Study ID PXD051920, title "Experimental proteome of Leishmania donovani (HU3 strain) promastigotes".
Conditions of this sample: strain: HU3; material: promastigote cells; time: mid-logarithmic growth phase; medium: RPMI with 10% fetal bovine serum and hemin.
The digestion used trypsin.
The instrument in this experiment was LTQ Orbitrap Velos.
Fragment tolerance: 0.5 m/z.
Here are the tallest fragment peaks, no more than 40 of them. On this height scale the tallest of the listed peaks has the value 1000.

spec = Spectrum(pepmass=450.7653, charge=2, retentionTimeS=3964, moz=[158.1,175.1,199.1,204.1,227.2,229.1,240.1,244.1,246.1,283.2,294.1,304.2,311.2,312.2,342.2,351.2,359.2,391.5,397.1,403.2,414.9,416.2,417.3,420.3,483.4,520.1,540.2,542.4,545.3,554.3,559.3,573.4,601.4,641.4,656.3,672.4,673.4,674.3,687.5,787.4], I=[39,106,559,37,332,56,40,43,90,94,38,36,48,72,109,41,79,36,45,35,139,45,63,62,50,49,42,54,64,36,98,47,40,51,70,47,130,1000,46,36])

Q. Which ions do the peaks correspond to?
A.
y(1) 175.1
y(2) 246.1
y(3) 359.2
y(5) 559.3
y(6) 674.3
y(7) 787.4
b(2) 227.2
b(3) 342.2
y(1)-NH3 158.1
y(2)-NH3 229.1
y(6)-H2O 656.3
a(2) 199.1

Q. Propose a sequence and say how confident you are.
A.
#1 LIDEAIAR	98%

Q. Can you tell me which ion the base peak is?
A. What appears at m/z 674.3 is y(6), namely the last 6 residues (DEAIAR), charge 1+.

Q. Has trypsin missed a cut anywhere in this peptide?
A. No missed cleavages.

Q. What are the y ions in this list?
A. y1, y2, y3, y5, y6 and y7.